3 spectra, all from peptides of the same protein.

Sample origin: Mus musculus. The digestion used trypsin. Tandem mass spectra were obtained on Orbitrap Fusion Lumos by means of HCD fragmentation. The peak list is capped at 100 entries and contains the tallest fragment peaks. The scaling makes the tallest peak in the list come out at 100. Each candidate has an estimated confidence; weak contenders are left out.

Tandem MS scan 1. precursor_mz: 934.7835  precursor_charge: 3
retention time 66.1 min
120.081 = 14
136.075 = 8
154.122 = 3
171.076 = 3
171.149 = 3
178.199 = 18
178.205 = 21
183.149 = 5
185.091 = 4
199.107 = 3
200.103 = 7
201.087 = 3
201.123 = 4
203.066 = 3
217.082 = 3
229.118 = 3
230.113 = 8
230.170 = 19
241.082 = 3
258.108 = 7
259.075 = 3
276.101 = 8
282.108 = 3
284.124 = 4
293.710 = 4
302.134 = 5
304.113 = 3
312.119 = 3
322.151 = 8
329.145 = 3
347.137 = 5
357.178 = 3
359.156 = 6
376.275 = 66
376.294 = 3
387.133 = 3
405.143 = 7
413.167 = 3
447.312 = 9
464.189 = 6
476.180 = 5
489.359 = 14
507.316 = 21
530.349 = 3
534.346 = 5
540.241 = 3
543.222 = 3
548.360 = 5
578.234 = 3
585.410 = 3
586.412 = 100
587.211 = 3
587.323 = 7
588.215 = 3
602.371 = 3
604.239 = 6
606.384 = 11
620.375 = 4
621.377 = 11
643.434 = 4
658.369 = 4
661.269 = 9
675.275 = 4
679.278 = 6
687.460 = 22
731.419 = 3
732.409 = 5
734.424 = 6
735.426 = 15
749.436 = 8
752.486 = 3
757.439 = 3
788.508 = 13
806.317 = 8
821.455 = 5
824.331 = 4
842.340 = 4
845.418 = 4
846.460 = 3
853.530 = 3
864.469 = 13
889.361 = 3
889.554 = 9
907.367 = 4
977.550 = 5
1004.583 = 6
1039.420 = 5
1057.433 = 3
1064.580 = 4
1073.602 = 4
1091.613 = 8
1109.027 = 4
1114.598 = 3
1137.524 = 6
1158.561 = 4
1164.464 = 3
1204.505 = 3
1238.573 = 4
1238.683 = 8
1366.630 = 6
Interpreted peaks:
- 586.412: y3+
- 376.275: y1+
- 687.460: y4+
- 230.170: whole tag
- 489.359: y2+
- 120.081: immonium F
- 788.508: y5+
- 889.554: y6+
- 1238.683: y9+
- 1091.613: y8+
- 230.113: internal-TQ
- 806.317: b7+
- 276.101: internal-QM[+15.9949]
- 258.108: internal-QE
- 405.143: internal-M[+15.9949]QE
- 200.103: b2+
- 604.239: b5+
- 359.156: internal-TQE
- 1004.583: y7+
- 302.134: internal-VSD
- 347.137: b3+
- 476.180: internal-M[+15.9949]QEA
- 1073.602: y8-H2O+
- 201.123: internal-EV-CO
- 907.367: b8+
- 293.710: y3++
- 675.275: b6+
- 284.124: internal-VSD-H2O
- 357.178: internal-QEV
- 203.066: internal-SD
- 329.145: internal-QEA
- 587.211: b5-NH3+
- 540.241: b5-CH4SO+
- 1164.464: b10+
- 889.361: b8-H2O+
- 229.118: internal-EV
- 199.107: internal-TP
- 387.133: internal-M[+15.9949]QE-H2O
- 217.082: internal-DT
- 201.087: internal-EA
- 304.113: internal-SDT
Leading candidate: AQM[+15.9949]QEAMTQEVSDVFSDTTTPIK[+229.1629] (99%)

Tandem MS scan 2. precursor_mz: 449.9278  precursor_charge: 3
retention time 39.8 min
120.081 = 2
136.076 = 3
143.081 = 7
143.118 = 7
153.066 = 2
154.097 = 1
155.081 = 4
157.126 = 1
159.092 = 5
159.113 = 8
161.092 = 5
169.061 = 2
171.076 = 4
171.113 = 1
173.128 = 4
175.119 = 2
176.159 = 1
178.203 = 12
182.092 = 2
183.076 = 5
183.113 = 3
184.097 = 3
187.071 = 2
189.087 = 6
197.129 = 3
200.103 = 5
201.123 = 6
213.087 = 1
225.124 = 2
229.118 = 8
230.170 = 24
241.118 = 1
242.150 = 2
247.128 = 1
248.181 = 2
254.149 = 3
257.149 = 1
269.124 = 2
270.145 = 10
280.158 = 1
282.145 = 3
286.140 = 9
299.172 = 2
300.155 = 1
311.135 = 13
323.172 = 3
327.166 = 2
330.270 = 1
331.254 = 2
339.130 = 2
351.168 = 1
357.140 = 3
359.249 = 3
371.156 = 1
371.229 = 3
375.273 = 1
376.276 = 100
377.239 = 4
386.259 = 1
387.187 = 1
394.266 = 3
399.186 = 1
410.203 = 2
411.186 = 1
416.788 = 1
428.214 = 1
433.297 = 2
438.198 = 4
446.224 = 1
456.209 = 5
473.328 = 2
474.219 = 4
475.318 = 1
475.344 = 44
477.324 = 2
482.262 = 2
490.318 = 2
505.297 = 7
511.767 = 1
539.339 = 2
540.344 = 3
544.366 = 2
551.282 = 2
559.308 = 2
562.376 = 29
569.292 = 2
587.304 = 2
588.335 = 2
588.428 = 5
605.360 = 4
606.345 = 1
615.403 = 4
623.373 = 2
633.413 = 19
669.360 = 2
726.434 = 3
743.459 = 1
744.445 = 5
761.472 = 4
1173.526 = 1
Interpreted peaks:
- 376.276: y1+
- 475.344: y2+
- 562.376: y3+
- 230.170: whole tag
- 633.413: y4+
- 270.145: b3-H2O+
- 286.140: internal-VEG
- 229.118: internal-VE
- 143.118: internal-GI-CO
- 189.087: b2+
- 201.123: internal-TV
- 456.209: b5-H2O+
- 200.103: internal-QA
- 161.092: a2+
- 744.445: y5-NH3+
- 474.219: b5+
- 615.403: y4-H2O+
- 171.076: b2-H2O+
- 173.128: internal-TV-CO
- 761.472: y5+
- 359.249: y1-NH3+
- 183.113: internal-TV-H2O
- 282.145: internal-EGI-H2O
- 299.172: internal-GIQ
- 544.366: y3-H2O+
- 559.308: a6+
- 569.292: b6-H2O+
- 187.071: internal-EG
- 587.304: b6+
- 242.150: internal-IQ
- 169.061: internal-EG-H2O
- 446.224: a5+
- 171.113: internal-GI
- 300.155: internal-EGI
- 743.459: y5-H2O+
- 428.214: internal-EGIQ
- 399.186: b4-H2O+
- 387.187: internal-TVEG
Leading candidate: STVEGIQASVK[+229.1629] (99%)

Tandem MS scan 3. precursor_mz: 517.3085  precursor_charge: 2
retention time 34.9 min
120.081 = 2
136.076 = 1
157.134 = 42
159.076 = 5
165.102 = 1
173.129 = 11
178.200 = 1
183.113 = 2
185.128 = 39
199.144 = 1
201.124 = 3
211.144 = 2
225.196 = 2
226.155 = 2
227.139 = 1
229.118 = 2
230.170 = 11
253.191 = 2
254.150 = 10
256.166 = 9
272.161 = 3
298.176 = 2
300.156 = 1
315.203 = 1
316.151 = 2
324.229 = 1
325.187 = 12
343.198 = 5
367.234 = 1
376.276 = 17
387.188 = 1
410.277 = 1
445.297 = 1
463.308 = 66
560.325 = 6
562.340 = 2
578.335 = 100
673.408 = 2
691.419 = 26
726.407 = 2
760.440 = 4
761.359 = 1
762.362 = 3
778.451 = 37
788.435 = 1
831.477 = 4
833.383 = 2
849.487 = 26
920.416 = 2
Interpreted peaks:
- 578.335: y3+
- 463.308: y2+
- 157.134: a2+
- 185.128: b2+
- 778.451: y5+
- 691.419: y4+
- 849.487: y6+
- 376.276: y1+
- 325.187: b4-H2O+
- 230.170: whole tag
- 173.129: internal-SI-CO
- 254.150: internal-LAS-H2O
- 256.166: b3+
- 560.325: y3-H2O+
- 159.076: internal-AS
- 343.198: b4+
- 760.440: y5-H2O+
- 831.477: y6-H2O+
- 272.161: internal-LAS
- 201.124: internal-SI
- 229.118: internal-ID
- 316.151: internal-SID
- 183.113: internal-SI-H2O
- 673.408: y4-H2O+
- 445.297: y2-H2O+
- 315.203: a4+
- 387.188: internal-ASID
Leading candidate: ALASIDSK[+229.1629] (99%)

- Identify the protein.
  Vinculin (Vcl, Q64727).

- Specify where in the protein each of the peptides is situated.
  ALASIDSK (269-276), AQMQEAMTQEVSDVFSDTTTPIK (585-607), STVEGIQASVK (656-666).

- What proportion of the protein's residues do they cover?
  The sequence coverage is 42 of 1066 residues, equal to 4%.